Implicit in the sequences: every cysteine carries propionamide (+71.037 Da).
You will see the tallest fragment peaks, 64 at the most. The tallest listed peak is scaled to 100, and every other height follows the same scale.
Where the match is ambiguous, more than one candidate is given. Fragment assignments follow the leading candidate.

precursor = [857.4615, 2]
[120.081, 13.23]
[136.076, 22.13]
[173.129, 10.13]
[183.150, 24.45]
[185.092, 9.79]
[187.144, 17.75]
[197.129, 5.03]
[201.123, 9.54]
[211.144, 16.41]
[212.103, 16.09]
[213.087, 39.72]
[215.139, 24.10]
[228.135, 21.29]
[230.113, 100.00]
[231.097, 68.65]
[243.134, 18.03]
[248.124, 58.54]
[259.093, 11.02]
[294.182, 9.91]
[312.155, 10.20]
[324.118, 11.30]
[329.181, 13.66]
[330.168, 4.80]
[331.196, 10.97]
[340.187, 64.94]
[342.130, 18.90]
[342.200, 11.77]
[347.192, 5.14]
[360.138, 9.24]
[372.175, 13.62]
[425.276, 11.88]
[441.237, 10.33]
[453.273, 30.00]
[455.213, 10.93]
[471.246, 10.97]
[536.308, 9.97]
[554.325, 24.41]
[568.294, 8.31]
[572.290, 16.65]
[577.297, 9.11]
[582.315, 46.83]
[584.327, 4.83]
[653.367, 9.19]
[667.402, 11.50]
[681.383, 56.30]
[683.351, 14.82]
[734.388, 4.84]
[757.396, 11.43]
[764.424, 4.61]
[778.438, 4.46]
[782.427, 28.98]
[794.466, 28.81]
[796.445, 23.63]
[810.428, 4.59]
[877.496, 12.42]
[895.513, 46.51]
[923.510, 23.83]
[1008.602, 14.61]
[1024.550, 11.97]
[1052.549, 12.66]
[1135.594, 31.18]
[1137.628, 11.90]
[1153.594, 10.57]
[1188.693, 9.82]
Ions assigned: 201.123 (a2); 330.168 (a3); 471.246 (b4); 584.327 (b5); 681.383 (b6); 734.388 (y12-18^2); 764.424 (b7-18); 782.427 (b7); 877.496 (b8-18); 895.513 (b8); 1024.550 (b9)
Shortlist:
  EVELIPTLEWLSER - 35%
  anything else - 65%

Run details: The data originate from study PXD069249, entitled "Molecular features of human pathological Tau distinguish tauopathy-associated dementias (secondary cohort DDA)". The biological source of the sample is Homo sapiens. The sample: material: brain tissue, Brodmann area 39; extract: sarkosyl-insoluble fraction; clinical group: progressive supranuclear palsy. Digestion was done with trypsin. Instrument: Q Exactive HF; fragmentation: HCD.